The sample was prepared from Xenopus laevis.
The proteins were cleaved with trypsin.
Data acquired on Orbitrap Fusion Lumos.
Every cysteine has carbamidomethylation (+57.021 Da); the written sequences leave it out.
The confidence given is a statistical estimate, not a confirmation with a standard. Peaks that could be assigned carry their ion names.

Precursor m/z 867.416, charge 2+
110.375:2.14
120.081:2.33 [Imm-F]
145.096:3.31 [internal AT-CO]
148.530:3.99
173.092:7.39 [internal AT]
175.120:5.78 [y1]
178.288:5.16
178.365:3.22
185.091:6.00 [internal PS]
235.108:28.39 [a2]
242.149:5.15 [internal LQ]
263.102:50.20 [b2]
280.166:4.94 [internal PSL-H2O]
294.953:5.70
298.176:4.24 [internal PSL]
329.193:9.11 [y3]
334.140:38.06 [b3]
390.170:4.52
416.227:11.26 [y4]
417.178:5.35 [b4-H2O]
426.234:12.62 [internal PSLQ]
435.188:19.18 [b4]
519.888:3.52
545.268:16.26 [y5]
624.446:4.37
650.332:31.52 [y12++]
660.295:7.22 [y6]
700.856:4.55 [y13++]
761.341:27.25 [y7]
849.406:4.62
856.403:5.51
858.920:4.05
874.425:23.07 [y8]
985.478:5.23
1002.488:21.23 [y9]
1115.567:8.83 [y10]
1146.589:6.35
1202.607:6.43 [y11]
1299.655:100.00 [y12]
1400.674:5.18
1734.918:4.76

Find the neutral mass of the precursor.
Multiplying (m/z − 1.00728) by 2 gives a neutral mass of 1732.817 Da.

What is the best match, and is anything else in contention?
DFATPSLQITDESPGR
Match probability: 0.90
Not ruled out: n/a

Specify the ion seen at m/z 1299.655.
The peak at m/z 1299.655 belongs to y12, i.e. the last 12 residues (PSLQITDESPGR), charge 1+.

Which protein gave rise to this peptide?
E3 ubiquitin-protein ligase RNF213 isoform X1 (LOC108699444, A0A8J1LJB5), residues 2443 to 2458 (not unique: other genes encoding it, 1).

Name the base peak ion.
mz=1299.655; ion=y12; description=the last 12 residues (PSLQITDESPGR), charge 1+

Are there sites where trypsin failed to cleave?
None were missed.